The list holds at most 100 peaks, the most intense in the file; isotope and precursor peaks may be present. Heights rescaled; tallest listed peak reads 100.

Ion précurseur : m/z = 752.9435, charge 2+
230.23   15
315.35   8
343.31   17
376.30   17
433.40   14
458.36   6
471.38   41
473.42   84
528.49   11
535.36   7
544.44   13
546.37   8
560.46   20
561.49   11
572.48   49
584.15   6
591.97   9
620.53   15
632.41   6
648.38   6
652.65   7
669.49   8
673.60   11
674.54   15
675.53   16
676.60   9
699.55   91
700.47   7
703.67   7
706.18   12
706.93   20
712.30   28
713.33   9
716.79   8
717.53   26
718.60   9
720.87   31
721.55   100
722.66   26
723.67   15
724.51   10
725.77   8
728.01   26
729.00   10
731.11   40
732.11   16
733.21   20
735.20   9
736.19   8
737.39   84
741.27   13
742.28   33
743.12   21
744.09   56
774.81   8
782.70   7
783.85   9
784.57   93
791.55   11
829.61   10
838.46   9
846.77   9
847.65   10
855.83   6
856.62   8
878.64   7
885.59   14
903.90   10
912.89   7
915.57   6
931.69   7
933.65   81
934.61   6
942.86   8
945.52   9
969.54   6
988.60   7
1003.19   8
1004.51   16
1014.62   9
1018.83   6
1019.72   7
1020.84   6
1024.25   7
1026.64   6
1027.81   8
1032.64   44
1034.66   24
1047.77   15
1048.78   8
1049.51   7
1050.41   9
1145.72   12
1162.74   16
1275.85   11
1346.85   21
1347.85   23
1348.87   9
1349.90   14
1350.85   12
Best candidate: [+229.1629]-LQTPN[+0.9840]TFPK[+229.1629]
Assignment confidence: very high, 99%
PTMs: a TMT 6/10/11-plex tag on the N-terminus, deamidation on N5 and a TMT 6/10/11-plex tag on K9; Formula: C64[13C]8H115N13[15N]2O19; Error: +1.4 ppm; Intensity explained: 41%; Cleavages seen: 8 of 8; Protein: Nucleolar and coiled-body phosphoprotein 1 (NOLC1, Q14978); Species: Homo sapiens; Precursor neutral mass: 1503.872 Da
Peak labels: y4 = 721.55, b5 = 784.57, y2 = 473.42, y6 = 933.65, prec-H2O^2 = 744.09, b3 = 572.48, b7 = 1032.64, b2 = 471.38, y4+i = 722.66, y7 = 1034.66, y1 = 376.30, b1 = 343.31, y8 = 1162.74, y3 = 620.53, b6 = 885.59, a3 = 544.44, y8-NH3 = 1145.72, b7-H2O = 1014.62, a1 = 315.35, b4 = 669.49, y6+i = 934.61, y6-H2O = 915.57, y6-H2O^2 = 458.36

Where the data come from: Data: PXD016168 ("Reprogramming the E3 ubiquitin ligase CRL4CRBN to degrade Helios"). The biological material was derived from Homo sapiens. Peptides were generated by digestion with trypsin. Measured on Orbitrap Fusion Lumos (CID). Fragment masses are of low resolution, good to about 0.5 m/z.